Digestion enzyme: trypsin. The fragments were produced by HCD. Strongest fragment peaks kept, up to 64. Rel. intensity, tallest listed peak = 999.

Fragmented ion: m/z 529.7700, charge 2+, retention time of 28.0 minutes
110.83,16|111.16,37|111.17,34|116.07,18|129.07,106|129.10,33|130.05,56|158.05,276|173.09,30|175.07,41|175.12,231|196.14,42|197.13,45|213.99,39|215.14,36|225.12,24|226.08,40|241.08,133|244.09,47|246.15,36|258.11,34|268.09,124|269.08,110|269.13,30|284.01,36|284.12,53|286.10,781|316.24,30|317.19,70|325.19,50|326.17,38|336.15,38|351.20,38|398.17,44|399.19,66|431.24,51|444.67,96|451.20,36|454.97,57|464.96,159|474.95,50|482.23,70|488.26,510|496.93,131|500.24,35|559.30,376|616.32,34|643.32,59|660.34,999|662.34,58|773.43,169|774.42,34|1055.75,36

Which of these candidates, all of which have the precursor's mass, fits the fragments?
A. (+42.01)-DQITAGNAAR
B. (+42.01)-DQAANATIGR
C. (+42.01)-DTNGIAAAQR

A
Series b and y, matched ions: 12 for A, 4 for B and 2 for C.

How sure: fairly high, 90%
Labelled peaks: int AG at 129.07 | a1 at 130.05 | b1 at 158.05 | int TA at 173.09 | y1 at 175.12 | int IT-H2O at 197.13 | int IT at 215.14 | y2 at 246.15 | a2 at 258.11 | b2-H2O at 268.09 | b2-NH3 at 269.08 | b2 at 286.10 | y3 at 317.19 | b3 at 399.19 | y4 at 431.24 | b4-H2O at 482.23 | y5 at 488.26 | b4 at 500.24 | y6 at 559.30 | y7-NH3 at 643.32 | y7 at 660.34 | y8 at 773.43